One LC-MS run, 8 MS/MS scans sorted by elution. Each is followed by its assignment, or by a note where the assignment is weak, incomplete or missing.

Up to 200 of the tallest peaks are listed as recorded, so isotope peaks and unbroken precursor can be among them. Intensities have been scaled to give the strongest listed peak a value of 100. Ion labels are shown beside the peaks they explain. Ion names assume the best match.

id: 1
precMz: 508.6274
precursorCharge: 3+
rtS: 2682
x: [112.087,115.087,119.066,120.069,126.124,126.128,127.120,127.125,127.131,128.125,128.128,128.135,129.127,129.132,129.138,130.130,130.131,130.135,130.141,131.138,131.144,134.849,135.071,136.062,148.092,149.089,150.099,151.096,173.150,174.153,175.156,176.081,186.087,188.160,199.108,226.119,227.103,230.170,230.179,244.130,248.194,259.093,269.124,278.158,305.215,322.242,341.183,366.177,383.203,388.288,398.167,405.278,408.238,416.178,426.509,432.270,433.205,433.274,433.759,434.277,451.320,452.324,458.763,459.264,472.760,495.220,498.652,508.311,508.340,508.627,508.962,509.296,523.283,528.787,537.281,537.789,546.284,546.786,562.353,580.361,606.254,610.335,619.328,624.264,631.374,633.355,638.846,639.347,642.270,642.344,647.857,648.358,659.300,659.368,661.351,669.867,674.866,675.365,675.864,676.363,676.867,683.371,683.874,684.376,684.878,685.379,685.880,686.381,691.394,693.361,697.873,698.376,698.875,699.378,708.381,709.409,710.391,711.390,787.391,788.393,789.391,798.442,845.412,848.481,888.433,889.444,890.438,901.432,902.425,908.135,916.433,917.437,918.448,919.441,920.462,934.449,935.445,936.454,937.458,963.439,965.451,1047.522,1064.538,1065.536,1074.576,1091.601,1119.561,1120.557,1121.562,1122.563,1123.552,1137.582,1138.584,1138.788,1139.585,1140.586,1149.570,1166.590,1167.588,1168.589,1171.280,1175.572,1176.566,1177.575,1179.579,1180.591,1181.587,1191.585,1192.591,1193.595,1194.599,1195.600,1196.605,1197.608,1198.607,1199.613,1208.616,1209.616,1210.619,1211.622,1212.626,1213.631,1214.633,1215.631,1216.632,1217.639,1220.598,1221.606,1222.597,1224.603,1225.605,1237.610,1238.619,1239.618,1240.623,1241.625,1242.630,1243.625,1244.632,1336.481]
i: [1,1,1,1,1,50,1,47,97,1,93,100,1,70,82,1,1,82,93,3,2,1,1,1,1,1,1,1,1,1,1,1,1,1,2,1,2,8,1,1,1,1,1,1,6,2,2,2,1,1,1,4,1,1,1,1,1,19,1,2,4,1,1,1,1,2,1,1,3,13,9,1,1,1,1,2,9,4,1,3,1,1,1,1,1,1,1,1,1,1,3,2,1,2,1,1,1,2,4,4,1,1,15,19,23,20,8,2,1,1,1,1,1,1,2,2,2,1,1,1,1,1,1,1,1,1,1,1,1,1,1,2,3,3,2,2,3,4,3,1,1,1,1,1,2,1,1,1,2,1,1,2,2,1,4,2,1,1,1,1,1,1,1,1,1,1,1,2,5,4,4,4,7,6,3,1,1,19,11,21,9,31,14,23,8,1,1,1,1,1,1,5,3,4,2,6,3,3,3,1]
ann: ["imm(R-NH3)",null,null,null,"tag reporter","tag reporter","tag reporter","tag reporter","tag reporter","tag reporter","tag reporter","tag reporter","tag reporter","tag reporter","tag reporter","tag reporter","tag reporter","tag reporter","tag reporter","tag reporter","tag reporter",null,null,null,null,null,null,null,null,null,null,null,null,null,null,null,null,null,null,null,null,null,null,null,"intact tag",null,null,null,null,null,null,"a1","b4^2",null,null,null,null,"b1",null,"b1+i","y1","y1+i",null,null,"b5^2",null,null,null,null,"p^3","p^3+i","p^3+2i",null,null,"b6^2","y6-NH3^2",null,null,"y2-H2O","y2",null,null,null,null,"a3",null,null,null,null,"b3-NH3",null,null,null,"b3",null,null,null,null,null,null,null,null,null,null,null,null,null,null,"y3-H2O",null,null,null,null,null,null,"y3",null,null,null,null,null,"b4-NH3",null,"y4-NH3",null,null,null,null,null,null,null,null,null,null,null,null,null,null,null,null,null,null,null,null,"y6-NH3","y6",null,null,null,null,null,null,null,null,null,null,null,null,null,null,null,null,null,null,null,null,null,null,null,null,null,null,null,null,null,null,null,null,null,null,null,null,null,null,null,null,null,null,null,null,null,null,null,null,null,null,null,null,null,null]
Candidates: {"(+304.21)-QPEREEK(+304.21)": "90%"}
Monoisotopic mass: 1522.8601 Da
Precursor error: +0.2 ppm

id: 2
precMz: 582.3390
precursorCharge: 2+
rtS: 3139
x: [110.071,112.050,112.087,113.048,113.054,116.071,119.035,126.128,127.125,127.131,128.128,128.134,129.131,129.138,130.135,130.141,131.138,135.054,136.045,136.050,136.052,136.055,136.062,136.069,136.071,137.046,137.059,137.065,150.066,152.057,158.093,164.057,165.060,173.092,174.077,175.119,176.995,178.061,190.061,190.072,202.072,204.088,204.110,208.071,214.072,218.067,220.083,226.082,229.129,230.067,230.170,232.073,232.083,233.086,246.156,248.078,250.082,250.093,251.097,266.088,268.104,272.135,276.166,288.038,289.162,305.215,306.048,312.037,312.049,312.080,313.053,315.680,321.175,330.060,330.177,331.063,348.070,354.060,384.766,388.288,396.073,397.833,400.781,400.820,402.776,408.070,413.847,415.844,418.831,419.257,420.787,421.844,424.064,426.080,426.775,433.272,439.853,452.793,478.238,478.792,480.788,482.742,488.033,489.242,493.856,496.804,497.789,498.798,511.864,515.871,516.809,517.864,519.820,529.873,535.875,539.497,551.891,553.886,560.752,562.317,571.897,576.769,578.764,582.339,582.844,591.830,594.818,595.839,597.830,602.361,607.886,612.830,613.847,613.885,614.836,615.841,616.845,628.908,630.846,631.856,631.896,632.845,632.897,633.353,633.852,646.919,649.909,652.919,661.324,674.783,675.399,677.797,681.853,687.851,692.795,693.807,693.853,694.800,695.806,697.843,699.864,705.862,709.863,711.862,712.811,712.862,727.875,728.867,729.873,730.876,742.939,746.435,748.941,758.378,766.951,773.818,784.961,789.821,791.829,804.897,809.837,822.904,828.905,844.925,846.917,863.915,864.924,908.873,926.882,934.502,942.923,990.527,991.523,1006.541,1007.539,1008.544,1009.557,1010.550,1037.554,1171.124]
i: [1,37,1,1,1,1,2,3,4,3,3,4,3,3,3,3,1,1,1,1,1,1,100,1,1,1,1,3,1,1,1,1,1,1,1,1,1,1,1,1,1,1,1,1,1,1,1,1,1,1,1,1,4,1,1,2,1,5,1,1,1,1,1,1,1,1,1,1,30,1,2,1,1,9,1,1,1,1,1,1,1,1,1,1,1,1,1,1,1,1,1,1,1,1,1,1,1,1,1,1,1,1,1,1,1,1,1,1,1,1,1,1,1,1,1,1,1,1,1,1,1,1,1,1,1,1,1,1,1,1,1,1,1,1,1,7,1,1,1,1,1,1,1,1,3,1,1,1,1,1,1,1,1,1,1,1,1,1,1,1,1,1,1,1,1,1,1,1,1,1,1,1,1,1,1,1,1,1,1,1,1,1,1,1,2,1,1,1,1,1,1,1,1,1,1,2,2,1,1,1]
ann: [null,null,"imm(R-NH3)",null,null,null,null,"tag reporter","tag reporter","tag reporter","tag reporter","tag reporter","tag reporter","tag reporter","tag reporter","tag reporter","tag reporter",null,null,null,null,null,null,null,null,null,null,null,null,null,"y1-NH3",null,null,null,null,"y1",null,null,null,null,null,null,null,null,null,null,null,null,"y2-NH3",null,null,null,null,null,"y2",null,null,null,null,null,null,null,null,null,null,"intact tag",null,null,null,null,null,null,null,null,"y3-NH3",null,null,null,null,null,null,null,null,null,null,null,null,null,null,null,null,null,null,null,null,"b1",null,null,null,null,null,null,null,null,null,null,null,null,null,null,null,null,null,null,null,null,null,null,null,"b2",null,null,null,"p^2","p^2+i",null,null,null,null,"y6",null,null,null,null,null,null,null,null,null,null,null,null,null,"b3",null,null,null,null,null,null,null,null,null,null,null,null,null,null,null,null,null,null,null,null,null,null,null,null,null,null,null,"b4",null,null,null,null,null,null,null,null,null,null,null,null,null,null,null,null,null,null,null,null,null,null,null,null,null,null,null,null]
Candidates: {"(+304.21)-QEAIATAR": "60%"}

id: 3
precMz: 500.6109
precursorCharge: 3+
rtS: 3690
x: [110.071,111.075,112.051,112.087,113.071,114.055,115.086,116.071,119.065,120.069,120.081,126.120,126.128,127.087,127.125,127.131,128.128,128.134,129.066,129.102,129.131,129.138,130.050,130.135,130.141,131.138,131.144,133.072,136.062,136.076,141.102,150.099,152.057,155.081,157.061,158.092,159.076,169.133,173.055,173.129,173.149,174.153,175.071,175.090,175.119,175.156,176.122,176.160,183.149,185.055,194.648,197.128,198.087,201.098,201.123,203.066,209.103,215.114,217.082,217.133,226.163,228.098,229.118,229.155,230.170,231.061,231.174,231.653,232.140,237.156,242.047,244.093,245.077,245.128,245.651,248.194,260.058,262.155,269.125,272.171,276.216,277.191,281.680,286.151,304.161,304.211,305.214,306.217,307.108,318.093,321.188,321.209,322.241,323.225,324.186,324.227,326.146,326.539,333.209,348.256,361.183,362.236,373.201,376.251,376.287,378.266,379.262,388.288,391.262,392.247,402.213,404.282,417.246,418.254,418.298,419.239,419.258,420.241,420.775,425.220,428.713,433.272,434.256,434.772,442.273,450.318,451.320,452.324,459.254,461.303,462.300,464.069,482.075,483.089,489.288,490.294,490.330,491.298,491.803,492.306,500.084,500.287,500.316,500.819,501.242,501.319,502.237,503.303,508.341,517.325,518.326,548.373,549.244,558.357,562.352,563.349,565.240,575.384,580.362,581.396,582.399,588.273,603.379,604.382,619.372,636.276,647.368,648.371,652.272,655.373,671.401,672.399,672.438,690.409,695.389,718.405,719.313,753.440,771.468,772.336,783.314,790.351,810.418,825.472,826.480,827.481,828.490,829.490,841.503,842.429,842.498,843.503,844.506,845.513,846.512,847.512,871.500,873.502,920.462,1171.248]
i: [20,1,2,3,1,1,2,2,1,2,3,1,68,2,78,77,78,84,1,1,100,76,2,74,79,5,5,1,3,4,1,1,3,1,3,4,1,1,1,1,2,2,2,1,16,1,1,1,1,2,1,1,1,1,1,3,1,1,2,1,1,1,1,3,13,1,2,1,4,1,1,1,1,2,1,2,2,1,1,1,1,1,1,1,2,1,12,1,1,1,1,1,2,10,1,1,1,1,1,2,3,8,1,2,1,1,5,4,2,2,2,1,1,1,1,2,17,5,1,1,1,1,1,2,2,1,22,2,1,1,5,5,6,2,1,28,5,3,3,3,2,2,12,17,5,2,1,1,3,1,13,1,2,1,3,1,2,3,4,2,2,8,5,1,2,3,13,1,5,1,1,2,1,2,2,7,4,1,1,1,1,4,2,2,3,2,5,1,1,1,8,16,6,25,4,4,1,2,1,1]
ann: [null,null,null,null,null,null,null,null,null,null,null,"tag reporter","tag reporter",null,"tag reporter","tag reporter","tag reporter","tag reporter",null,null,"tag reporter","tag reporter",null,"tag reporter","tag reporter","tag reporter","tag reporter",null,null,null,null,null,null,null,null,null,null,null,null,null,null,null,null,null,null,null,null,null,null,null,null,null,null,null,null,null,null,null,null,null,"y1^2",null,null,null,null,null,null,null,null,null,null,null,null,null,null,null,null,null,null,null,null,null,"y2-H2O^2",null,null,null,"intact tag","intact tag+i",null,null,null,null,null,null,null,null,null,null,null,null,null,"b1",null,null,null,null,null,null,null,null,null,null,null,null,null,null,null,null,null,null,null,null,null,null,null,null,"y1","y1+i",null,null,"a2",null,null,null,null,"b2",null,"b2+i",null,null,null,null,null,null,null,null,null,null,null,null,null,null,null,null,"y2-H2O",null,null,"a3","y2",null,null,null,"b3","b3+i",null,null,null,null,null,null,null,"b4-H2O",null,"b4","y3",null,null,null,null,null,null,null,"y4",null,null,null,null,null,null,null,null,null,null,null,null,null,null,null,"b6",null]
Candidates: {"(+304.21)-GQLSDDEK(+304.21)": "99%"}
Monoisotopic mass: 1498.8124 Da
Precursor error: -1.0 ppm
Protein: Myosin-11 (MYH11, P35749)
Another precursor seems to contribute: (+304.21)-NVEAMSGM(+15.99)EGR (3+), giving y1 at 175.119, y2 at 232.140, y3 at 361.183, b2 at 518.326, y5 at 565.240, b3 at 647.368, y6 at 652.272, b4 at 718.405, y7 at 783.314

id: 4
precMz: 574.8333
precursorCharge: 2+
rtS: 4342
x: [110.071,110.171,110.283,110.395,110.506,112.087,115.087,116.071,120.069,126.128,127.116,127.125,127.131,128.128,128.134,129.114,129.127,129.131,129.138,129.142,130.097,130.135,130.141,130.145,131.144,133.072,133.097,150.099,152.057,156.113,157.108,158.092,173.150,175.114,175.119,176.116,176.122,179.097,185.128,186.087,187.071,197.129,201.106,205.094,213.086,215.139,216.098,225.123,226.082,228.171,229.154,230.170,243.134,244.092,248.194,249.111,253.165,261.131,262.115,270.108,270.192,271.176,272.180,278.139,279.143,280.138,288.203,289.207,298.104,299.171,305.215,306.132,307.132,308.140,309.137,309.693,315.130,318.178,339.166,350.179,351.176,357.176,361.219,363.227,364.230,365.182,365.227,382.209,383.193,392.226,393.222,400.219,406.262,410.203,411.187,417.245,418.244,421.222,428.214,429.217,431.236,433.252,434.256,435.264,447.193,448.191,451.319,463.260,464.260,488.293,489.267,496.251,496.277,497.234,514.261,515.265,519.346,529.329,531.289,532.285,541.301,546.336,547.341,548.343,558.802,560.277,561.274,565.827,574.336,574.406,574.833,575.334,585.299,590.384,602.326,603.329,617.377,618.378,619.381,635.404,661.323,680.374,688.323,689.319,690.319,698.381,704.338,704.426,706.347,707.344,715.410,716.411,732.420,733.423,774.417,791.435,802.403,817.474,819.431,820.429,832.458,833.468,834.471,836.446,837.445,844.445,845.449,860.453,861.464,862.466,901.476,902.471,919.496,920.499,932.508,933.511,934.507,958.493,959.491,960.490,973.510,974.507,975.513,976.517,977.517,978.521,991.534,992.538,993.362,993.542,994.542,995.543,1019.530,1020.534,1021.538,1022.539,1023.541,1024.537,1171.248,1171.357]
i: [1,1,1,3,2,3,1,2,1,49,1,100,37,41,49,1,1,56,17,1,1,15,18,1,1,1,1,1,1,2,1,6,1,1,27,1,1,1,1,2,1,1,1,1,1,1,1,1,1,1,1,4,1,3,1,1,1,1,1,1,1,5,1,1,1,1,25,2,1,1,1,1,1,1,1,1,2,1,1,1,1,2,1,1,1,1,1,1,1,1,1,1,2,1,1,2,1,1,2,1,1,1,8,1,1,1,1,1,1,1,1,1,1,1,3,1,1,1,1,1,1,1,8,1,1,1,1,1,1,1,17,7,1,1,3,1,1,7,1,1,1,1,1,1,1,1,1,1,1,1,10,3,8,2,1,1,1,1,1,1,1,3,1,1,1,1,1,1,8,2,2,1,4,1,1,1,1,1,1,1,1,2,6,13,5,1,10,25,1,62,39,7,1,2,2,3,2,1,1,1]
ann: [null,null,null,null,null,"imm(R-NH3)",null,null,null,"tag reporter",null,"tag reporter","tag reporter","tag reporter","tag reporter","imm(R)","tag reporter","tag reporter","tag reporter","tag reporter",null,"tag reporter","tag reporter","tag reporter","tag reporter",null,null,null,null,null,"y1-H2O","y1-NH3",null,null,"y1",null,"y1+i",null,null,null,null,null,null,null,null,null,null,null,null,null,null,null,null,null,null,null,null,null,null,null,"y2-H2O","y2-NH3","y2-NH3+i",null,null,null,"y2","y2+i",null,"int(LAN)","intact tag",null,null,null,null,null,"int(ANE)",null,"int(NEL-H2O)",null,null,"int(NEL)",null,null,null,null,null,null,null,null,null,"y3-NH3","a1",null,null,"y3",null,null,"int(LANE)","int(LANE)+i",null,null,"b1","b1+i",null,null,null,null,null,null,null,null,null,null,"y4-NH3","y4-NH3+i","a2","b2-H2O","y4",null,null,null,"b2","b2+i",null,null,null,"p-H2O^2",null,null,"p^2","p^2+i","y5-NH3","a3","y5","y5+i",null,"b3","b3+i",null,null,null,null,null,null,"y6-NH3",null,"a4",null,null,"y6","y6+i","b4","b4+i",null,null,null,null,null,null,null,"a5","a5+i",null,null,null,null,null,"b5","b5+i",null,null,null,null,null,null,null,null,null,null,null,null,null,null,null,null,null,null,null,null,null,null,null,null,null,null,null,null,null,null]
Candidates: {"(+304.21)-ELANELR": "55%", "(+304.21)-ELANEIR": "40%"}
I/L variants: identical fragment masses.

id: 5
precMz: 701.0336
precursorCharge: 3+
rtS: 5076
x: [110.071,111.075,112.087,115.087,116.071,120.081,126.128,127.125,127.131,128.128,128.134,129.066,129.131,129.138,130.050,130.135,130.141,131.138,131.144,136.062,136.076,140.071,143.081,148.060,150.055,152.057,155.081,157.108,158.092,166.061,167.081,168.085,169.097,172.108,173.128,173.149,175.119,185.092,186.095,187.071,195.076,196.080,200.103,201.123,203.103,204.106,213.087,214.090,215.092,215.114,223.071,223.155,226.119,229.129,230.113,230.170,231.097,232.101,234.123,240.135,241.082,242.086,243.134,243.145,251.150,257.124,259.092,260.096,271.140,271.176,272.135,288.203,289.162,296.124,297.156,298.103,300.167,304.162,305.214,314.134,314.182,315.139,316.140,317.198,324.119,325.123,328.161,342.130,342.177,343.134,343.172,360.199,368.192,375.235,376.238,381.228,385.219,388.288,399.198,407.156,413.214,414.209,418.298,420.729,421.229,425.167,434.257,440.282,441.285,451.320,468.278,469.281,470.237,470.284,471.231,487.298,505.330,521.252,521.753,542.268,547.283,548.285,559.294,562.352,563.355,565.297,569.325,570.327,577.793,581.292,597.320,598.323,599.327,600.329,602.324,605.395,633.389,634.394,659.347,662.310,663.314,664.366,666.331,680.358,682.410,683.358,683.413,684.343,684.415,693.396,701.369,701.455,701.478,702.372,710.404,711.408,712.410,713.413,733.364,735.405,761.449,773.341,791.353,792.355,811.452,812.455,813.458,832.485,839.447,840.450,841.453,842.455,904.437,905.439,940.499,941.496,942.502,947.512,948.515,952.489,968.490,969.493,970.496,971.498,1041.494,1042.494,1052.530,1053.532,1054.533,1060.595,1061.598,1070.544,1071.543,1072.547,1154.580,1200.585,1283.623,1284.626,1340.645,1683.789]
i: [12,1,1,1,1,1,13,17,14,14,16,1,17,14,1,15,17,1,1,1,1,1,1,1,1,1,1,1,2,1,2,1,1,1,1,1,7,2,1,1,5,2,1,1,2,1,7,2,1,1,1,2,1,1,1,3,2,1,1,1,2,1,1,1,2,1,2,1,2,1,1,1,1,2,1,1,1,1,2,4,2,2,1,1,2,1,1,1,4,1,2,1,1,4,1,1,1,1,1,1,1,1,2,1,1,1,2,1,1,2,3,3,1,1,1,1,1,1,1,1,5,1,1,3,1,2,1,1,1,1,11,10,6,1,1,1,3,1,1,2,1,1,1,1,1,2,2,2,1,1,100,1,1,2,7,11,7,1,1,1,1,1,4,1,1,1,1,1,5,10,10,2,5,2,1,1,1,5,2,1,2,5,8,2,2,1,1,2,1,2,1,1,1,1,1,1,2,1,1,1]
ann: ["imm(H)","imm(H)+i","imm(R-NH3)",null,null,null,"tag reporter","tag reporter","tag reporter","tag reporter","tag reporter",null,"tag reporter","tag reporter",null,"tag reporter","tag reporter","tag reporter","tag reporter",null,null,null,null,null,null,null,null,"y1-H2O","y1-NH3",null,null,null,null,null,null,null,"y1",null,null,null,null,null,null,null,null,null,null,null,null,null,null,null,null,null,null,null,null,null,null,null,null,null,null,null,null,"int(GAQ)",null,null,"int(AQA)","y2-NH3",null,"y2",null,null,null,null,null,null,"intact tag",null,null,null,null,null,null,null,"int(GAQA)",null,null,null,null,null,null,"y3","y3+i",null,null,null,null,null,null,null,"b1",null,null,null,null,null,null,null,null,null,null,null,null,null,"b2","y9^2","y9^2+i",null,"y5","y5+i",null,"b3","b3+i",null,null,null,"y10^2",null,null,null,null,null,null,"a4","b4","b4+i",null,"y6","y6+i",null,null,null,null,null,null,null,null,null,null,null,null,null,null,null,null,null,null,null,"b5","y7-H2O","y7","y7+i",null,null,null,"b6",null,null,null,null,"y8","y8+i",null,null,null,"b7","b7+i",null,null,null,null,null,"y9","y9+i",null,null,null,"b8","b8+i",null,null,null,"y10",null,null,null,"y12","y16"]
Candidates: {"(+304.21)-LSGAQADLHIEDGDSIR": "99%"}
Monoisotopic mass: 2100.0772 Da
Precursor error: +0.8 ppm
Protein: Persulfide dioxygenase ETHE1, mitochondrial (ETHE1, O95571)

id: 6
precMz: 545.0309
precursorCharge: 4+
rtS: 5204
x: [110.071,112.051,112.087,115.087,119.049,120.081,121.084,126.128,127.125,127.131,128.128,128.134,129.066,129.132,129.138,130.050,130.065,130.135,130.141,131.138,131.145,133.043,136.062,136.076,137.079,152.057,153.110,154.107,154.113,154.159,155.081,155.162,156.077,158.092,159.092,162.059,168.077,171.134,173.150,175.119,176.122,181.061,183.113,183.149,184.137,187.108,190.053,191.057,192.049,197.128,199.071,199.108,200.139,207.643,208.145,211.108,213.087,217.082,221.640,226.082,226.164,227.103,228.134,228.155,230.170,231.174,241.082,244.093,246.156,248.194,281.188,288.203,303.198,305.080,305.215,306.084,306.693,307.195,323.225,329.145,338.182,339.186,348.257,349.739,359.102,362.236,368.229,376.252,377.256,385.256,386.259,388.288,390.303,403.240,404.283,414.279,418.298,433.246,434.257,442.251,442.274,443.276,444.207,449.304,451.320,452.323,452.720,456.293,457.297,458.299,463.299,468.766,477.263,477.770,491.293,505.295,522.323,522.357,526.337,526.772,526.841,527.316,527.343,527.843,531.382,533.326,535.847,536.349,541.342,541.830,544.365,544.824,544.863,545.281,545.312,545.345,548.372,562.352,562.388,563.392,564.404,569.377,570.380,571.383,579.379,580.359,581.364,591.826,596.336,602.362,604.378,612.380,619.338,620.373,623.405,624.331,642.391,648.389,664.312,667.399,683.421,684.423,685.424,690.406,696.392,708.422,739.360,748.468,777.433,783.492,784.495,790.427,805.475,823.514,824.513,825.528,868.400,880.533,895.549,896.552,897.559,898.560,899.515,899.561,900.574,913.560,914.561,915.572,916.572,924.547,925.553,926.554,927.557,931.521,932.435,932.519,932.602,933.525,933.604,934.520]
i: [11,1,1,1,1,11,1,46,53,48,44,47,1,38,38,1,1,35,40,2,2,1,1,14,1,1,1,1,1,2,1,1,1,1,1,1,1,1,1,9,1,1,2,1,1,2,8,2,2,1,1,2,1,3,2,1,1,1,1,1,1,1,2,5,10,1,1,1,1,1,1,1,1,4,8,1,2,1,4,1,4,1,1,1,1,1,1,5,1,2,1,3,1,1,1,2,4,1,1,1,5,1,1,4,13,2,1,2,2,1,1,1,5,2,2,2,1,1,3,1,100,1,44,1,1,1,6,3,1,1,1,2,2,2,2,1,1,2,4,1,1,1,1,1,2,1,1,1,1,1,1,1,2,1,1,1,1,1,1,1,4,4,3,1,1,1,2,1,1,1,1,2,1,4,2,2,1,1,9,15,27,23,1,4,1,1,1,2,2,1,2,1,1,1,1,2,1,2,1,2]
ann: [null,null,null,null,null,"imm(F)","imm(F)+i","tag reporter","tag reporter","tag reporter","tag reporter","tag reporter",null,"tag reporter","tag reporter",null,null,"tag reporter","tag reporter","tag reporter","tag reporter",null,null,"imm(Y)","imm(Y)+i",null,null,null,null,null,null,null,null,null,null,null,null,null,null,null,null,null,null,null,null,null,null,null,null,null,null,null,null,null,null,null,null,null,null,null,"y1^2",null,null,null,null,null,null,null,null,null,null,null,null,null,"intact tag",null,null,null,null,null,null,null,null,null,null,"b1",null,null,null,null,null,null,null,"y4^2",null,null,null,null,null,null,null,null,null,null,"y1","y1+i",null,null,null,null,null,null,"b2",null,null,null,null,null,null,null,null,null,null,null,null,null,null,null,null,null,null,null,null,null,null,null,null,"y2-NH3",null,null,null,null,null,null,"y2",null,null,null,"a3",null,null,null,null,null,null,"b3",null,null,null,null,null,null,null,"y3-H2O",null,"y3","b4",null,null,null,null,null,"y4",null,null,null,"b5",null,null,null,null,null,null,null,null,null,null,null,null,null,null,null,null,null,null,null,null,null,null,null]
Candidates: {"(+304.21)-GDFDENLNYPEQK(+304.21)": "90%"}
Monoisotopic mass: 2176.0934 Da
Precursor error: +0.5 ppm
Protein: Vacuolar protein sorting-associated protein 29 (VPS29, Q9UBQ0)

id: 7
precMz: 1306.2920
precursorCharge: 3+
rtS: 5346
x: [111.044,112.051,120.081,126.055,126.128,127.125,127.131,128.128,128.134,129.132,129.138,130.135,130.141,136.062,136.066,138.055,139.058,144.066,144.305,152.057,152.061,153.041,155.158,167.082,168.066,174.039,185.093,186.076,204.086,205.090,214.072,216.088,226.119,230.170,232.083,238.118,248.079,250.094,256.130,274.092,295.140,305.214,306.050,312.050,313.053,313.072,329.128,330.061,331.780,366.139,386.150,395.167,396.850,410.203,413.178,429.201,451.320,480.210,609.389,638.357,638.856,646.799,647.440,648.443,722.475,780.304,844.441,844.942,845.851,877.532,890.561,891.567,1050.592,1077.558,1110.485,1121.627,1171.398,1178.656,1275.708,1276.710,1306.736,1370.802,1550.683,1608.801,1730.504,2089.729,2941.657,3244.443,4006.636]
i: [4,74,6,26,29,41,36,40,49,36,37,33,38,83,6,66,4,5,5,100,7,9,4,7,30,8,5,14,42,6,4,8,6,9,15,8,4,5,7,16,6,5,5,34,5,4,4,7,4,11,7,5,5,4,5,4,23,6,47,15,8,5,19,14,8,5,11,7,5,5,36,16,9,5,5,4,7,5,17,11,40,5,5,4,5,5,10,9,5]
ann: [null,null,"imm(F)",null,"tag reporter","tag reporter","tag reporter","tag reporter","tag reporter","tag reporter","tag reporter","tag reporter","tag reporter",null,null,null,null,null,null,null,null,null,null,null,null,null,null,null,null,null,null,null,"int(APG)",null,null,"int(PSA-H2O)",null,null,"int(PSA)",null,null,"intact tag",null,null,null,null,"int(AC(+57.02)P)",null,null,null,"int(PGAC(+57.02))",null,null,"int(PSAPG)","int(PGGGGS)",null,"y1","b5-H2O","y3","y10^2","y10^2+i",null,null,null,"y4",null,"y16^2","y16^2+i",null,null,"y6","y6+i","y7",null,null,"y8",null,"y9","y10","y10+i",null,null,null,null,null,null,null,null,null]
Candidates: {"(+42.01)-AEPSAATQSHSISSSSFGAEPSAPGGGGSPGAC(+57.02)PALGTK(+304.21)": "60%"}

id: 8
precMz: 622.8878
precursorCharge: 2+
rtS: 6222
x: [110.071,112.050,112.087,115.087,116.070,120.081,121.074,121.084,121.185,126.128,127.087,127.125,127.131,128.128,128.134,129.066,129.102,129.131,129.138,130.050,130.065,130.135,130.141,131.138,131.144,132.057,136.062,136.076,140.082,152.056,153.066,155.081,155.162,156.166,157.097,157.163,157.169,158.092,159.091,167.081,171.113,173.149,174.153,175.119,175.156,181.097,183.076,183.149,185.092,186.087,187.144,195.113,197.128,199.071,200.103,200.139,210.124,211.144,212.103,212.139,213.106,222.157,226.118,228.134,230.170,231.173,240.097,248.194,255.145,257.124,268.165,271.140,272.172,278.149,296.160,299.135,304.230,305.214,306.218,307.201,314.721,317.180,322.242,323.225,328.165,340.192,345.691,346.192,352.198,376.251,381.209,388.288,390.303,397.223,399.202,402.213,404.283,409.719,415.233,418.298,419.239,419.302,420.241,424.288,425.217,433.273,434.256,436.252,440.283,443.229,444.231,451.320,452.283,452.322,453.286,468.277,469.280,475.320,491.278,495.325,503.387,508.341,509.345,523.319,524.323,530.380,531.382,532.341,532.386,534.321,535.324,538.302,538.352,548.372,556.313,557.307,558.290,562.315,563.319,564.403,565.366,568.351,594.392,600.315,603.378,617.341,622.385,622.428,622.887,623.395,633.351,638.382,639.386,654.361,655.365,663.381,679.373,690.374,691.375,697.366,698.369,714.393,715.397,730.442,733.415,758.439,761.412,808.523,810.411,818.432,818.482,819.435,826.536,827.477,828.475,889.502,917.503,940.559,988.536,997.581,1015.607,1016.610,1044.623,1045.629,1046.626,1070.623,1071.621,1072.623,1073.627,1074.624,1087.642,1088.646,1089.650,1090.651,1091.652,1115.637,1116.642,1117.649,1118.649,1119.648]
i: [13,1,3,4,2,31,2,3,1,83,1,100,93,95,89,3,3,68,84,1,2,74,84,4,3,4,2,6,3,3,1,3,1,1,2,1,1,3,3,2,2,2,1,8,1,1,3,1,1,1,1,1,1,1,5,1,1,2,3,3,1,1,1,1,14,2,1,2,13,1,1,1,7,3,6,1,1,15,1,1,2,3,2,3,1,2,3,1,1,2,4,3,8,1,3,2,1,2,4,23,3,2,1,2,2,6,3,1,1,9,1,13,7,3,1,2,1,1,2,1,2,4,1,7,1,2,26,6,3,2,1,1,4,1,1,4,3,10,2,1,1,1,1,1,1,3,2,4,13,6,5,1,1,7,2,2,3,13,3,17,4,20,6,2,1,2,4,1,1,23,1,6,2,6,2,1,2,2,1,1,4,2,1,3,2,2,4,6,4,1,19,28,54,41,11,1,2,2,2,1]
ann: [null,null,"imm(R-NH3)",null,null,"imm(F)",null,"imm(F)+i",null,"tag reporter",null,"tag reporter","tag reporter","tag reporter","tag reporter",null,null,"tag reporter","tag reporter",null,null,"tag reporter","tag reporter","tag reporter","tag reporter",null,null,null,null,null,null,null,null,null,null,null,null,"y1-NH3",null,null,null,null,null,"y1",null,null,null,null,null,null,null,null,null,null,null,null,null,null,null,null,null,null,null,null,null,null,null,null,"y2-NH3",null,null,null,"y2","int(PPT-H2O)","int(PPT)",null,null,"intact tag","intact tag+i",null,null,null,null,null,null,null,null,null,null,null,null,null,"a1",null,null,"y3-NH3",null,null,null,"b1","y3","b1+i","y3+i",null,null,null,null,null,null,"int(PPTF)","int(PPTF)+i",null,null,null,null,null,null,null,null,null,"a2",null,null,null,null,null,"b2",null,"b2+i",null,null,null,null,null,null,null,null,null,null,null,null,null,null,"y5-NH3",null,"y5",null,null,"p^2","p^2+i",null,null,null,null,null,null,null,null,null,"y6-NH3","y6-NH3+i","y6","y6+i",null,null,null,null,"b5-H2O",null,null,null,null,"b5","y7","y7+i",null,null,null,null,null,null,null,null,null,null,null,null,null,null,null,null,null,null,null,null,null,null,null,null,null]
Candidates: {"(+304.21)-LLPPTFPR": "99%"}
Monoisotopic mass: 1243.7613 Da
Precursor error: -0.2 ppm
Protein: N-alpha-acetyltransferase 35, NatC auxiliary subunit (NAA35, Q5VZE5)

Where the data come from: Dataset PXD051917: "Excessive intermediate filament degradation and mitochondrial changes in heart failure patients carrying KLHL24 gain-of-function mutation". The sample was sourced from Homo sapiens. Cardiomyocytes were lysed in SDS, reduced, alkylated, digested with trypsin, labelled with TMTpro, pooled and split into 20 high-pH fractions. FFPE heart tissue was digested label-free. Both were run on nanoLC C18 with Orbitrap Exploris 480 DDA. Proteins were subjected to digestion with trypsin. How were the spectra acquired? On Orbitrap Exploris 480, using HCD.